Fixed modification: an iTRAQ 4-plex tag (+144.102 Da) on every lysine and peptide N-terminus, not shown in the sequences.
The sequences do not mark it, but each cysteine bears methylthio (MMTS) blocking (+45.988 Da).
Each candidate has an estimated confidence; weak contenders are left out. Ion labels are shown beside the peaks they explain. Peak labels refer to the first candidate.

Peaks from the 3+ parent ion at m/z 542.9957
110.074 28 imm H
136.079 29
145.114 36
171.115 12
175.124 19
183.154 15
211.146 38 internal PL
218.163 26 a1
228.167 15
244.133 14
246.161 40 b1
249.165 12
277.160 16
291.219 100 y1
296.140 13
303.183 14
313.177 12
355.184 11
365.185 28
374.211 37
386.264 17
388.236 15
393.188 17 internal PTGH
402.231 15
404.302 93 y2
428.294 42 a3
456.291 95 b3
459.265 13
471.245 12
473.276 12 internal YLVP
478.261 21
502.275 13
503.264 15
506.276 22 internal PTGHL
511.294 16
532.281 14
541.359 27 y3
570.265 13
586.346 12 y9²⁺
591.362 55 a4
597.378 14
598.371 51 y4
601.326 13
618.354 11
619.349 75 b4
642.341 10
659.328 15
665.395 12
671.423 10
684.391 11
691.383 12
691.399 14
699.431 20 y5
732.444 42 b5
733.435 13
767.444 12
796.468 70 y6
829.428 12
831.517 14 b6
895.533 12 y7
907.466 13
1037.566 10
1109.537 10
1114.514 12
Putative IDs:
  TPLYLVPTGHLK (confidence 0.99)
Chemical formula: C72[13C]6H127N17[15N]2O18; Share of listed intensity explained: 58%; Bond coverage: 10 of 11; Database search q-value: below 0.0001; From protein: Threonylcarbamoyl-AMP synthase (DN052_07815, A0A2W1K3J7); Position in protein: 229-240; Taxon: Acidithiobacillus ferrooxidans

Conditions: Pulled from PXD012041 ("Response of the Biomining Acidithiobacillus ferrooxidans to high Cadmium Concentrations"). Species sampled: Acidithiobacillus ferrooxidans ATCC 53993. The study asks how the biomining acidophile Acidithiobacillus ferrooxidans ATCC 53993 copes with high cadmium concentrations. Cells grown without cadmium, cells adapted to 100 mM CdSO4 and cells given a 60 min shock in 75 mM CdSO4 were compared by iTRAQ 4-plex quantitative proteomics. The three labelled samples were pooled into one mix, which was injected three times as technical replicates. Cells washed, sonicated; proteins precipitated, reduced (TCEP), alkylated (MMTS), trypsin-digested, iTRAQ 4-plex labelled (114 control, 115 adapted 100 mM CdSO4, 116 75 mM CdSO4 shock), pooled; nanoLC C18 250 min gradient, TripleTOF 5600 IDA. Peptides were generated by digestion with trypsin. MS/MS acquired on TripleTOF 5600.